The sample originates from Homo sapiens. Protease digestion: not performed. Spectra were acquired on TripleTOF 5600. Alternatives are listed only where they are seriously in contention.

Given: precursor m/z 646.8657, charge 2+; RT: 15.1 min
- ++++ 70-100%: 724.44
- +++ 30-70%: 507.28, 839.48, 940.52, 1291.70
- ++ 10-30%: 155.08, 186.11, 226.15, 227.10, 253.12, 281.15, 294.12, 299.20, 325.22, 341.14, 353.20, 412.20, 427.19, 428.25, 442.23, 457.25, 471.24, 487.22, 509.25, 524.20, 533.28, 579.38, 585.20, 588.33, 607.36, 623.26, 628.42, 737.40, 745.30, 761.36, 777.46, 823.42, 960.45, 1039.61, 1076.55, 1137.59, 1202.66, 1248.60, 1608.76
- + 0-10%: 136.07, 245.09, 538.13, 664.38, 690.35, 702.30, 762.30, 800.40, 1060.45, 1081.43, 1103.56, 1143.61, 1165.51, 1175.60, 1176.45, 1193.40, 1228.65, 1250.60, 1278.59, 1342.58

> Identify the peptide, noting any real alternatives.
GPVVTDPKAPNVV
Assignment confidence: 0.99
Close rivals: none close

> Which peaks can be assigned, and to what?
ion	m/z
y7+	724.44
y9+	940.52
y8+	839.48
a3+	226.15
y10+	1039.61
internal-PKAPNV	607.36
internal-TDPK	442.23
y4+	428.25
b11+	1076.55
b2+	155.08
b12++	588.33
b12+	1175.60

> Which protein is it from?
Rho GDP-dissociation inhibitor 2 (ARHGDIB, P52566), residues 56 to 68.

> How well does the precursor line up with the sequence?
The deviation from the calculated m/z of 646.8641 is +2.5 ppm.

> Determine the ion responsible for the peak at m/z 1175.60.
m/z 1175.60: b12+, the first 12 residues (GPVVTDPKAPNV), charge 1+.